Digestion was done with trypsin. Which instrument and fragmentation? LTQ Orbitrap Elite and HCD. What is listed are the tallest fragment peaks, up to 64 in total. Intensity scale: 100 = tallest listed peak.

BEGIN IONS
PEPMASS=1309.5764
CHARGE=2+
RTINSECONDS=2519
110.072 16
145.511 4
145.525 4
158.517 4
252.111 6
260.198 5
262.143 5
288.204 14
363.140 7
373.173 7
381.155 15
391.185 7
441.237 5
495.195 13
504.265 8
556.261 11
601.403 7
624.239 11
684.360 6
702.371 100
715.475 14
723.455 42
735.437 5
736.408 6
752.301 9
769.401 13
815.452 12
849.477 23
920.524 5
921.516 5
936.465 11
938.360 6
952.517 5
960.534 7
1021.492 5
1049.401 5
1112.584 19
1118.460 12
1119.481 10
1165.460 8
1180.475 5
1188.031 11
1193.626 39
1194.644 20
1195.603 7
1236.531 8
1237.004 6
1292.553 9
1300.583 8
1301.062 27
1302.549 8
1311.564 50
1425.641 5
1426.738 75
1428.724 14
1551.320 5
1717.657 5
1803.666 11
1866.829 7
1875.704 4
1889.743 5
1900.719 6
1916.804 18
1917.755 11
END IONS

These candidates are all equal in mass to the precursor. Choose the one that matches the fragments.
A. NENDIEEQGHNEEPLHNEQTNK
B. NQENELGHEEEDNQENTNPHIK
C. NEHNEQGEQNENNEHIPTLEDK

C
Matched b and y ions stand at 2 for A, 3 for B and 19 for C.

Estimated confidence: 0.99
Assignments: 262.143 y(2) | 391.185 y(3) | 504.265 y(4) | 702.371 y(6) | 815.452 y(7) | 952.517 y(8) | 1195.603 y(10) | 1866.829 y(16) | 1119.481 y(19)^2 | 1188.031 y(20)^2 | 381.155 b(3) | 495.195 b(4) | 624.239 b(5) | 752.301 b(6) | 938.360 b(8) | 1180.475 b(10) | 1803.666 b(15) | 1916.804 b(16) | 1236.531 b(21)^2 | 373.173 y(3)-18 | 684.360 y(6)-18 | 363.140 b(3)-18 | 1049.401 b(9)-17 | 1300.583 p-18^2 | 1301.062 p-17^2 | 252.111 HN internal | 441.237 PTLE internal | 556.261 PTLED internal | 110.072 immonium H